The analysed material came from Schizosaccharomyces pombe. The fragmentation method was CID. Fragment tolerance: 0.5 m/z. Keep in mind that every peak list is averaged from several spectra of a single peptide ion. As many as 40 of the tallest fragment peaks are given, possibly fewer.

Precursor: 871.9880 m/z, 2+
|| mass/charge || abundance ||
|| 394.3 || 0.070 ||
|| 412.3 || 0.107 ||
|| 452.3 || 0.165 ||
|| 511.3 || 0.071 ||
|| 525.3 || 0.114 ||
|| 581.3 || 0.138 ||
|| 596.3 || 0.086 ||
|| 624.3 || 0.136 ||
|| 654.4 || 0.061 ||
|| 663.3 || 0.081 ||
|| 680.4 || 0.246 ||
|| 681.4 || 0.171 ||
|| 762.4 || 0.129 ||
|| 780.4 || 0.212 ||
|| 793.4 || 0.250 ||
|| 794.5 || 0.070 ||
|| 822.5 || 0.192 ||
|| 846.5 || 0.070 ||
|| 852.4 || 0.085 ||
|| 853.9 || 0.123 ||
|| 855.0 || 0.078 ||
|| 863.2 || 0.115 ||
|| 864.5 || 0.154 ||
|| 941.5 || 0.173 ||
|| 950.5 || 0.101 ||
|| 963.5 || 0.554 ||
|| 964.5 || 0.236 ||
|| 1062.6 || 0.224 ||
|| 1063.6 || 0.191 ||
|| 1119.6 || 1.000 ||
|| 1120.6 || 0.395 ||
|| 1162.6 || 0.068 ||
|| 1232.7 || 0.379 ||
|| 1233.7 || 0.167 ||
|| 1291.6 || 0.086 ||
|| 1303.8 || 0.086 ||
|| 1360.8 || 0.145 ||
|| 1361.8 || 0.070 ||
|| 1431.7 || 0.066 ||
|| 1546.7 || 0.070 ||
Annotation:
452.3 y4
581.3 y5
680.4 y6
793.4 y7
864.5 y8
963.5 y9
1062.6 y10
1119.6 y11
1232.7 y12
1303.8 y13
1360.8 y14
1431.7 y15
1546.7 y16
822.5 y17²⁺
511.3 b6
624.3 b7
780.4 b9
950.5 b11
1063.6 b12
1162.6 b13
1291.6 b14
846.5 y8-H2O
762.4 b9-H2O
412.3 a5
596.3 a7
663.3 b8-H2O or y6-NH3
863.2 precursor-H2O²⁺
794.5 y7 M+1
964.5 y9 M+1
1120.6 y11 M+1
1233.7 y12 M+1
1361.8 y14 M+1
Peptide: VPDAGALGVVAIVEGFTK
Match confidence: near certain, 99%
PTMs: none | Calculated mass: 1741.9614 Da | Share of listed intensity explained: 87% | Species: Schizosaccharomyces pombe | Order taken from the database: G15-K18